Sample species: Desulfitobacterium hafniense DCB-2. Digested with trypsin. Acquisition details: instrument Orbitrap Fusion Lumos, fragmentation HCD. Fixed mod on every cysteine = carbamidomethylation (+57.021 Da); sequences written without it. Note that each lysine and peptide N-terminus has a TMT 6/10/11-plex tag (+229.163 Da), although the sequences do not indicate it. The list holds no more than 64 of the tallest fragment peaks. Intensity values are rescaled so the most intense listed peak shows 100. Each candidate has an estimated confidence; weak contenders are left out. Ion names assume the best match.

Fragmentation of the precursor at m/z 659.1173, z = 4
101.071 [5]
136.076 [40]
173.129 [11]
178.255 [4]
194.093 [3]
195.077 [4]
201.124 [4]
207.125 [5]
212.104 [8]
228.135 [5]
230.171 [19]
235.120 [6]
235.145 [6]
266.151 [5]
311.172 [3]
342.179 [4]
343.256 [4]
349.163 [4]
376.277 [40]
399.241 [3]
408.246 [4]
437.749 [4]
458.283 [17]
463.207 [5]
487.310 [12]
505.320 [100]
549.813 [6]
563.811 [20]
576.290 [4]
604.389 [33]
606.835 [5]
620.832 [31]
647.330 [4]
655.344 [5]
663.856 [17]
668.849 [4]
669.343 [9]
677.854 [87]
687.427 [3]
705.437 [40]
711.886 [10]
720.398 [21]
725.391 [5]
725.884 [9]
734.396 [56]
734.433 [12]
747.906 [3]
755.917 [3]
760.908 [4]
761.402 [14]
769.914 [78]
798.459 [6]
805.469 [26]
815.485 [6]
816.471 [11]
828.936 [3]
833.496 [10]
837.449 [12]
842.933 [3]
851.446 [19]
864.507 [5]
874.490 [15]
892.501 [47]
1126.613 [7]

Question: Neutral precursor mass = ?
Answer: 2632.440 Da, found by subtracting 1.00728 from the m/z and multiplying the difference by 4.

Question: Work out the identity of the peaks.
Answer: {"imm(Q)": 101.071, "imm(Y)": 136.076, "TV-CO internal": 173.129, "TV internal": 201.124, "PH-CO internal": 207.125, "NL internal": 228.135, "tag ion": 230.171, "PH internal": 235.120, "NNL internal": 342.179, "b(1)": 343.256, "PHN internal": 349.163, "y(1)": 376.277, "y(5)-H2O++": 408.246, "b(2)": 458.283, "PHNN internal": 463.207, "y(2)-H2O": 487.310, "y(2)": 505.320, "b(8)++": 563.811, "PHNNL internal": 576.290, "y(3)": 604.389, "b(9)++": 620.832, "PHNNLA internal": 647.330, "b(10)-H2O++": 668.849, "b(10)-NH3++": 669.343, "b(10)++": 677.854, "y(4)-H2O": 687.427, "y(4)": 705.437, "b(11)-H2O++": 725.391, "b(11)-NH3++": 725.884, "b(11)++": 734.396, "b(4)": 734.433, "b(12)-H2O++": 760.908, "b(12)-NH3++": 761.402, "b(12)++": 769.914, "b(5)": 805.469, "y(5)-H2O": 815.485, "y(5)-NH3": 816.471, "y(5)": 833.496, "b(13)-NH3++": 842.933, "b(13)++": 851.446, "a(6)": 864.507, "b(6)-H2O": 874.490, "b(6)": 892.501, "b(8)": 1126.613}

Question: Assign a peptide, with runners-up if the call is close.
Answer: LDYLASPHNNLAYVQTVEK
Match confidence: almost certain, 99%

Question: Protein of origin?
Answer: NADH-quinone oxidoreductase subunit D (nuoD, Q24UB8), residues 71 to 89.

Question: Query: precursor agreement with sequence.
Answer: A theoretical m/z of 659.1139 puts the error at +5.1 ppm.

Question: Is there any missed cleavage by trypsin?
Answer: No site was missed.

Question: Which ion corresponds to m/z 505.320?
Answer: Ion y(2) is the peak at m/z 505.320: the last 2 residues (EK), charge 1+.